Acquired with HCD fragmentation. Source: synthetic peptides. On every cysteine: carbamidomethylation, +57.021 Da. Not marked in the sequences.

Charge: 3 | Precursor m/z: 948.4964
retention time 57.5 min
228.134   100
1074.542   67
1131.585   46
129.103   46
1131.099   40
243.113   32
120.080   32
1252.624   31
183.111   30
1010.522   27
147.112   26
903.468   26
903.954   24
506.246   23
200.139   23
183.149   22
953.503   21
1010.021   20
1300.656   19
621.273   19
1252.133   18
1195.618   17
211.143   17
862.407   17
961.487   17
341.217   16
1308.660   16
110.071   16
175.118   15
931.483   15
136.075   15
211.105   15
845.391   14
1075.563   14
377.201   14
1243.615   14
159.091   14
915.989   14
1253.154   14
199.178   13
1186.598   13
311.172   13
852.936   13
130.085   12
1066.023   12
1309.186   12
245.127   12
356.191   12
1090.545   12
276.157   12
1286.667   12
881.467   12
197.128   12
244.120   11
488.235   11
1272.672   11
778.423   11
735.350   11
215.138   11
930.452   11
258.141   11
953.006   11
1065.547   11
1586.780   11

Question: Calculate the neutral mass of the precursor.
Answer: 2842.467 Da, i.e. (m/z − 1.00728) × 3.

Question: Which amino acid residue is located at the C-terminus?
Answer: Lysine (K).

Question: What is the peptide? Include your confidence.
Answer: LNLNQLENVTTMERLLVQLDETEK
Posterior probability: 0.99

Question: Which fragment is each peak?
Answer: 129.103 y(1)-H2O; 130.085 y(1)-NH3; 147.112 y(1); 200.139 a(2); 211.105 b(2)-NH3; 228.134 b(2); 258.141 y(2)-H2O; 276.157 y(2); 341.217 b(3); 356.191 int LNQ; 377.201 y(3); 488.235 y(4)-H2O; 506.246 y(4); 621.273 y(5); 845.391 y(7)-NH3; 852.936 y(14) 2+; 862.407 y(7); 903.468 y(15) 2+; 953.006 y(16) 2+; 953.503 y(16) 2+ M+1; 961.487 y(8); 1010.021 y(17) 2+; 1010.522 y(17) 2+ M+1; 1065.547 y(18)-H2O 2+; 1066.023 y(18)-NH3 2+; 1074.542 y(18) 2+; 1131.099 y(19) 2+; 1186.598 y(20)-NH3 2+; 1243.615 y(21)-NH3 2+; 1252.133 y(21) 2+; 1252.624 y(21) 2+ M+1; 1308.660 y(22) 2+; 1586.780 y(13)-NH3

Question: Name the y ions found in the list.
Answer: y1, y2, y3, y4, y5, y7, y8, y14, y15, y16, y17, y18, y19, y21 and y22.

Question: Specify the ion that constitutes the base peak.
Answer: At m/z 228.134 the ion is b(2), which denotes the first 2 residues (LN), charge 1+.

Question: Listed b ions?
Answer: b2 and b3.

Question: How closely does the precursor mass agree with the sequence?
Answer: Theory gives m/z 948.4988; the error is then -2.5 ppm.